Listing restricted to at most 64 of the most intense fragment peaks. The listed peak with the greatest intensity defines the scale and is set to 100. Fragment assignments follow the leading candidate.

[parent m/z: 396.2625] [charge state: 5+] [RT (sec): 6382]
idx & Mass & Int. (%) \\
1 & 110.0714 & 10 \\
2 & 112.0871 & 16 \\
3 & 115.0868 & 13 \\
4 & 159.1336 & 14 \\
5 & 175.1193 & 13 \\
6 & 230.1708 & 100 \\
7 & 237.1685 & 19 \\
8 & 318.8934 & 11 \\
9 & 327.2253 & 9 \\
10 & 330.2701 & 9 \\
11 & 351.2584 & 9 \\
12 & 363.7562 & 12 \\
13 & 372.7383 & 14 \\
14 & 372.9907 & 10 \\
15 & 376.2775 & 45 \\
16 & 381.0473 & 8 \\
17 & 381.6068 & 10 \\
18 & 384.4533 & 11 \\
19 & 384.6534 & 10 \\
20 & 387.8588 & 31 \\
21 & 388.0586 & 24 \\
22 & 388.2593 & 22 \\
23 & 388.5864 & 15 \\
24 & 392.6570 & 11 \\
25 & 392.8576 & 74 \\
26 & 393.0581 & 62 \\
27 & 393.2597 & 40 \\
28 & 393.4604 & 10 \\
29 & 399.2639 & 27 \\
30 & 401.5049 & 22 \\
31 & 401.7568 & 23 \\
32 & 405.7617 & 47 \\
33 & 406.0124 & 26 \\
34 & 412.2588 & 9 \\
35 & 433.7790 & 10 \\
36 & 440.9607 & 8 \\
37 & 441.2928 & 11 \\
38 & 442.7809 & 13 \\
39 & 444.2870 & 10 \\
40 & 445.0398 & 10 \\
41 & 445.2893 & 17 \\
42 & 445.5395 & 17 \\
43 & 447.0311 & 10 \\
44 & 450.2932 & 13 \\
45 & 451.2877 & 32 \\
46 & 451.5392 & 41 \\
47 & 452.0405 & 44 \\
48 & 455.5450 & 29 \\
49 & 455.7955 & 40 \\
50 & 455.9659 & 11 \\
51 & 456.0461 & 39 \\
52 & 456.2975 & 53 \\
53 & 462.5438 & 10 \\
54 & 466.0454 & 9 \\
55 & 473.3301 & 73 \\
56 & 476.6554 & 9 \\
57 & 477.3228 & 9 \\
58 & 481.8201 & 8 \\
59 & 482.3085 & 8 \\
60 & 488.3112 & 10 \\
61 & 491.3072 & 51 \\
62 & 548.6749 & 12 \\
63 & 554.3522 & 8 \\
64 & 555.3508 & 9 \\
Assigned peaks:
ion	m/z
y1	376.2775
y2	473.3301
y2++	237.1685
y5++	399.2639
y6++	442.7809
y7++	491.3072
y9+++	412.2588
b8+++	450.2932
y6-H2O++	433.7790
b2-NH3++	363.7562
p-H2O^5	392.6570
p-NH3^5	392.8576
immonium R-NH3	112.0871
intact tag	230.1708
p-NH3^5 iso1	393.0581
p-NH3^5 iso2	393.2597
p-NH3^5 iso3	393.4604
Peptide call: [+229.1629]-K[+229.1629]RPRPSPARPK[+229.1629] - 99%
Modifications: a TMT 6/10/11-plex tag on the N-terminus, a TMT 6/10/11-plex tag on K1 and a TMT 6/10/11-plex tag on K11 | Chemical formula: C80[13C]12H160N25[15N]3O19 | Mass error: +1.7 ppm | Matched intensity: 42% | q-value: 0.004 | Source protein: La-related protein 1 (Larp1, Q6ZQ58) | Residues: 539-549 | Measured neutral mass: 1976.276 Da | Order not shown by the fragments: K1-R2, P3-R4, P7-A8

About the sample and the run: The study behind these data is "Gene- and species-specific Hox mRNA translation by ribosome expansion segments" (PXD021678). Sample organism: Mus musculus. The sample: strain: C3H/10T1/2; material: cell lysate; extract: 4xS1m aptamer RNA pulldown, RNase A eluate. The sample was digested using trypsin. Instrument: LTQ Orbitrap Elite (fragmentation by HCD).